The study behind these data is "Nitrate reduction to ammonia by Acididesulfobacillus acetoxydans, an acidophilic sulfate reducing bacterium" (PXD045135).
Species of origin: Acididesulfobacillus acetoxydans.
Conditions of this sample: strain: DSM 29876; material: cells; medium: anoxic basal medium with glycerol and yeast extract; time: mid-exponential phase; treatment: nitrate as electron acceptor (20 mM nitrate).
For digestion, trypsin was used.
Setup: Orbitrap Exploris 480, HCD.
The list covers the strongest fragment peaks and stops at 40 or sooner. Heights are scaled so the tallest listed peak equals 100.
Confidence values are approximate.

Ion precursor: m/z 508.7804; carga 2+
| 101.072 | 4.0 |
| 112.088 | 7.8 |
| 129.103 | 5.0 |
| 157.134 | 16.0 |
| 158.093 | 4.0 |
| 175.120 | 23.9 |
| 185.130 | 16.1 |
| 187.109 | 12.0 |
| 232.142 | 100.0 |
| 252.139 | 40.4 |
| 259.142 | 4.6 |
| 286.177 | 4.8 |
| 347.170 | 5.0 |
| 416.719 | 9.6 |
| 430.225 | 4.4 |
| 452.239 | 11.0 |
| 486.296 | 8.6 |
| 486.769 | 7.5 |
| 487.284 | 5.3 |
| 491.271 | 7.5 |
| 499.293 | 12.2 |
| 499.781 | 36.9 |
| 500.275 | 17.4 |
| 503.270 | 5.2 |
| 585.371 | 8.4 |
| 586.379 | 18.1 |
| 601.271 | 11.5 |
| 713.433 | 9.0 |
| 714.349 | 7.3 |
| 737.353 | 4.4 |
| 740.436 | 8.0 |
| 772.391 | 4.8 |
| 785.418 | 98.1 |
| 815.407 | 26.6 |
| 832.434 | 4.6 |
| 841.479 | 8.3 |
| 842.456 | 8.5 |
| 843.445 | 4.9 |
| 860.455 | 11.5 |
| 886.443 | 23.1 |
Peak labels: y1 175.120 | y2 232.142 | y3 347.170 | y4 503.270 | y4²⁺ 252.139 | y7 832.434 | y7²⁺ 416.719 | y8²⁺ 452.239 | b2 185.130 | b3 286.177 | b7 785.418 | y1-NH3 158.093 | y5-NH3 601.271 | y7-NH3 815.407 | y8-NH3 886.443 | a2 157.134 | R-NH3 immonium 112.088
Peptide: IATLDRDGR
Est. probability: 99%
Mods: none
Calculated monoisotopic mass: 1015.5411 Da
Observed mass: 1015.546 Da
Order not shown by the fragments: L4-D5